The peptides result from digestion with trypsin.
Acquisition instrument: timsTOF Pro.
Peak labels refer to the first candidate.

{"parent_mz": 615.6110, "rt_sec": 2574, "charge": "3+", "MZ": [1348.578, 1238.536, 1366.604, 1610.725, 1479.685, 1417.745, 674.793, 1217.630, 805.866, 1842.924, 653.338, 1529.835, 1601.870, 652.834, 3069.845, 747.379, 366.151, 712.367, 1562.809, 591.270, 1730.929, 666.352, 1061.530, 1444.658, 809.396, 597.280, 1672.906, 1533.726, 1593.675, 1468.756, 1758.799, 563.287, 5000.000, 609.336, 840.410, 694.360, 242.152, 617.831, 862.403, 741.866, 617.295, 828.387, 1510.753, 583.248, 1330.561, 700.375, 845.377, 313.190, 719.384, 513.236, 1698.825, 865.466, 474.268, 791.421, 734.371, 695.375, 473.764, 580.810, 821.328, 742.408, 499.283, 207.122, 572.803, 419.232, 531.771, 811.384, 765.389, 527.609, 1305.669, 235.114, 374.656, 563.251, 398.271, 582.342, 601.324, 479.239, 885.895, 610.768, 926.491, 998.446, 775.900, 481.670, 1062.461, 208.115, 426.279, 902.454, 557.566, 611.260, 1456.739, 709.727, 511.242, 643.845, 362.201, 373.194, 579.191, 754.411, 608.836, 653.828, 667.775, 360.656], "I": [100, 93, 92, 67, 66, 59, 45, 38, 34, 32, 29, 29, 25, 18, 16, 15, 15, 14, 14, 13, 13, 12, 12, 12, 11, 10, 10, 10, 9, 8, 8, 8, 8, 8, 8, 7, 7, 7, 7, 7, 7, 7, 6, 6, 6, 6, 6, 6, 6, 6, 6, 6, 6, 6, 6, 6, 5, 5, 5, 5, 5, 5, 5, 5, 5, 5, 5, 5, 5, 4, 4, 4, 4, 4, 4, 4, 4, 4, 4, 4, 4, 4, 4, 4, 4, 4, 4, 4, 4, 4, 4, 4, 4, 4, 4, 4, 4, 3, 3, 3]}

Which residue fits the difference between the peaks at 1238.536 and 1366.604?
Subtraction gives 128.068, which matches the residue mass of glutamine (Q) (128.059).

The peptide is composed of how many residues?
18 residues in total.

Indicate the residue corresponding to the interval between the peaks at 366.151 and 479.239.
That is a gap of 113.088, so it matches leucine or isoleucine (L/I) (residue mass 113.084).

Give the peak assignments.
* 362.201 = y4
* 419.232 = y5
* 591.270 = y7
* 747.379 = y8
* 862.403 = y9
* 1238.536 = y13
* 1366.604 = y14
* 1479.685 = y15
* 1610.725 = y16
* 805.866 = y16^2+
* 366.151 = b3
* 479.239 = b4
* 845.377 = y9-NH3
* 610.768 = y13-H2O^2+
* 611.260 = y13-NH3^2+
* 1348.578 = y14-H2O
* 674.793 = y14-H2O^2+
* 1593.675 = y16-NH3
* 242.152 = internal IQ

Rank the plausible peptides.
SFMIQGGDFDRGDGTGGK (0.99)

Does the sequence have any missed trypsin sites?
1 missed, following R11.

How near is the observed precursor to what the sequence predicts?
Theoretical m/z = 615.6126, thus error = -2.6 ppm.

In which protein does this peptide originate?
Peptidyl-prolyl cis-trans isomerase (EDS130_LOCUS35850, A0A815KVQ8, Adineta ricciae), residues 98 to 115; number of other genes with the same peptide: 2.

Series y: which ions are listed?
y4, y5, y7, y8, y9, y13, y14, y15 and y16.